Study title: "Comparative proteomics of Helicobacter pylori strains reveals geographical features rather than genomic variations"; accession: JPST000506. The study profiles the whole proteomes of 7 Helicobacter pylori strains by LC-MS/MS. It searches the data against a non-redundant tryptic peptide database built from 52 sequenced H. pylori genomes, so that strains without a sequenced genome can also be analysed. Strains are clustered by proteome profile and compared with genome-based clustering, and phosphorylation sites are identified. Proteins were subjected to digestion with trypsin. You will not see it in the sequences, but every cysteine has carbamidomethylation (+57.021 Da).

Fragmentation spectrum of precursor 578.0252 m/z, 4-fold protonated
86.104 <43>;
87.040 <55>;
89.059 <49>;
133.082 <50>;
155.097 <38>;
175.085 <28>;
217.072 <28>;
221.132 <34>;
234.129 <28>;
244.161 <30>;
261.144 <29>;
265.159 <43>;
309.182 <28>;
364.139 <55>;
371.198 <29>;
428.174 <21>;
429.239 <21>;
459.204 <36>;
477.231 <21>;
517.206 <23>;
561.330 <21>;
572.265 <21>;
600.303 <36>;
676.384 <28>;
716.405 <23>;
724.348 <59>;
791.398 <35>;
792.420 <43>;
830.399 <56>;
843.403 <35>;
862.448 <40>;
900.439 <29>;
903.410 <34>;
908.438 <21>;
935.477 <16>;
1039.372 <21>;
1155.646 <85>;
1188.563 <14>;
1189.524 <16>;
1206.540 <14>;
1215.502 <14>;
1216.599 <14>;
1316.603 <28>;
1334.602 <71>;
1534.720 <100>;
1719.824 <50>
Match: TDFILGQSLEDFLDKTDHSK 0.90
Modifications: none
Calculated monoisotopic mass: 2308.1223 Da
Mass error: -21.9 ppm
Intensity explained: 31%
Backbone bonds with an ion: 8 of 19
Protein match: tRNA U34 carboxymethyltransferase (cmoB, Q9ZKH1)
Measured neutral mass: 2308.072 Da
Ions assigned:
371.20 → y3
830.40 → y7
1334.60 → y11
724.35 → y12++
1534.72 → y13
1719.82 → y15
364.14 → b3
477.23 → b4
1188.56 → y10-NH3
1316.60 → y11-H2O
908.44 → y16-NH3++